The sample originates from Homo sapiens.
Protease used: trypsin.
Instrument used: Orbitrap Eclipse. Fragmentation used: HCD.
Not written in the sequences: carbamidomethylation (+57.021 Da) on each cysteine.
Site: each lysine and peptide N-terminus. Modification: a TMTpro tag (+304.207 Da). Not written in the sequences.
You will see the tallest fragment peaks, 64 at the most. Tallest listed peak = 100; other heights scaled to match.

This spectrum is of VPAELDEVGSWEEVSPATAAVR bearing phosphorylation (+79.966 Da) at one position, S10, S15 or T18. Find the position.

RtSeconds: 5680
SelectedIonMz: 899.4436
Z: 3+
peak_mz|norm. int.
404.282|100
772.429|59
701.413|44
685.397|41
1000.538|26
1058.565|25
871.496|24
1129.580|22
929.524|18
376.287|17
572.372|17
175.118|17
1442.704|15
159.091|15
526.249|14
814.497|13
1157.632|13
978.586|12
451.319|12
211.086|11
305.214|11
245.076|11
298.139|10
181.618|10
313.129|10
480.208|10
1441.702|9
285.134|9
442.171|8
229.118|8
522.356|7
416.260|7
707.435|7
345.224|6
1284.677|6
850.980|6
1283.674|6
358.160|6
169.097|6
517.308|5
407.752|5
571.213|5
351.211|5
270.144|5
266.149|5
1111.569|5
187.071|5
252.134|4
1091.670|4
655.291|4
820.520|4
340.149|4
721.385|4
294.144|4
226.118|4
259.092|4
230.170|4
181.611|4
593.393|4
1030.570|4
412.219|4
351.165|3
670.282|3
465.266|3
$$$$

Answer: S10 (VPAELDEVGS[+79.9663]WEEVSPATAAVR). Agreement with y8 at 772.429, y9 at 871.496 and y10 at 1000.538 is found for S10 but not for S15. Agreement with y7 at 685.397, y8 at 772.429 and y10 at 1000.538 is found for S10 but not for T18.

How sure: secure, 99%
Interpreted peaks:
* 159.09 = imm(W)
* 169.10 = int PA
* 175.12 = y1
* 229.12 = int LD
* 245.08 = int DE
* 252.13 = int PAT-H2O
* 259.09 = int EE
* 270.14 = int PAT
* 298.14 = int PAE
* 305.21 = intact tag
* 340.15 = int ELD-H2O
* 345.22 = y3
* 358.16 = int ELD
* 376.29 = a1
* 404.28 = b1
* 412.22 = int PATAA
* 416.26 = y4
* 517.31 = y5
* 526.25 = int PAELD
* 572.37 = b3
* 655.29 = int PAELDE
* 685.40 = y7
* 701.41 = b4
* 772.43 = y8
* 814.50 = b5
* 871.50 = y9
* 929.52 = b6
* 1000.54 = y10
* 1030.57 = a7
* 1058.57 = b7
* 1111.57 = y11-H2O
* 1129.58 = y11
* 1157.63 = b8
* 1283.67 = b10-H3PO4
* 1284.68 = b10-H3PO4 M+1
* 1441.70 = y14-H3PO4
* 1442.70 = y14-H3PO4 M+1